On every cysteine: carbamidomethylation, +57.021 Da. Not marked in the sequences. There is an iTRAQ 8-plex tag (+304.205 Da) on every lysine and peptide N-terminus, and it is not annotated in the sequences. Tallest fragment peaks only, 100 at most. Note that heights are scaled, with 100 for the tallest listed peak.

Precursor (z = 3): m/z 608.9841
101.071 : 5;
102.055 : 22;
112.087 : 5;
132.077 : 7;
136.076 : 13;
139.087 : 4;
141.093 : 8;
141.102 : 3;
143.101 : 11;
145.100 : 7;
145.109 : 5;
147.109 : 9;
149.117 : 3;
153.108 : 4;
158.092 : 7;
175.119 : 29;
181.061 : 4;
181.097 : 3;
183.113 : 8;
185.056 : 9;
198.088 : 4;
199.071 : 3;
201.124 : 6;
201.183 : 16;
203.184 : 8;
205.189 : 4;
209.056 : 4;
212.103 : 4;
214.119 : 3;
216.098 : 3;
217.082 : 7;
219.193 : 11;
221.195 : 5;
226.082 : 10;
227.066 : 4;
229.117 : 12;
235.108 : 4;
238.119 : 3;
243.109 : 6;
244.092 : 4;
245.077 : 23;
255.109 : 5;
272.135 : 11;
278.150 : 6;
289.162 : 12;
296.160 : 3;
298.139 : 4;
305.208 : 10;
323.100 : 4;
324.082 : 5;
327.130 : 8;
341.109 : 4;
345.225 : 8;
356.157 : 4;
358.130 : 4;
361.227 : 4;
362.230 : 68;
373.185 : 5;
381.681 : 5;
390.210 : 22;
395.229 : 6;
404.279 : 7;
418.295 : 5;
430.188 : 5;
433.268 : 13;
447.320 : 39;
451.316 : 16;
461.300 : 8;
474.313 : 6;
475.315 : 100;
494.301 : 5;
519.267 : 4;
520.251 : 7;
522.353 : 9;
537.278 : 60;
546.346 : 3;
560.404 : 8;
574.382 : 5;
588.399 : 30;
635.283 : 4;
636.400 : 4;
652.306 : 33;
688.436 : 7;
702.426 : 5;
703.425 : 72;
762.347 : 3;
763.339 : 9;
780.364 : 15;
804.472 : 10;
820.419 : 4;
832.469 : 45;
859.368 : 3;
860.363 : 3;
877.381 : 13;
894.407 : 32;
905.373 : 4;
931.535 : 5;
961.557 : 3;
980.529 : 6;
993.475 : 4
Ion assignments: 175.12 = y1 | 289.16 = y2 | 390.21 = y3 | 537.28 = y4 | 652.31 = y5 | 780.36 = y6 | 894.41 = y7 | 993.48 = y8 | 362.23 = b1 | 475.32 = b2 | 588.40 = b3 | 703.43 = b4 | 832.47 = b5 | 931.54 = b6 | 158.09 = y1-NH3 | 272.14 = y2-NH3 | 373.19 = y3-NH3 | 519.27 = y4-H2O | 520.25 = y4-NH3 | 635.28 = y5-NH3 | 762.35 = y6-H2O | 763.34 = y6-NH3 | 381.68 = y6-H2O(2+) | 877.38 = y7-NH3 | 447.32 = a2 | 560.40 = a3 | 804.47 = a5 | 198.09 = int TN-H2O | 201.12 = int ID-CO | 214.12 = int VN | 216.10 = int TN | 217.08 = int DE-CO | 227.07 = int DE-H2O | 229.12 = int ID | 243.11 = int NQ | 244.09 = int QD | 245.08 = int DE | 101.07 = Q immonium | 102.06 = E immonium | 112.09 = R-NH3 immonium
Call: GLIDEVNQDFTNR
Match confidence: near certain, 99%
Mods: only the fixed ones
Theoretical neutral mass: 1823.9320 Da
Mass error: -0.9 ppm
Intensity explained: 68%
Bonds covered: 12 of 12
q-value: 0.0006
Source protein: Fibrinogen alpha chain (FGA, P02671)
Protein's organism: Homo sapiens
Neutral mass: 1823.930 Da

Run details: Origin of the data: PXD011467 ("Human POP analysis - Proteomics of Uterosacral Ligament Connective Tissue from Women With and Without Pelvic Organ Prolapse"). Origin (species): Homo sapiens. Conditions of this sample: material: uterosacral ligament connective tissue. Peptides were produced with trypsin as the protease. Spectra were acquired on Q Exactive.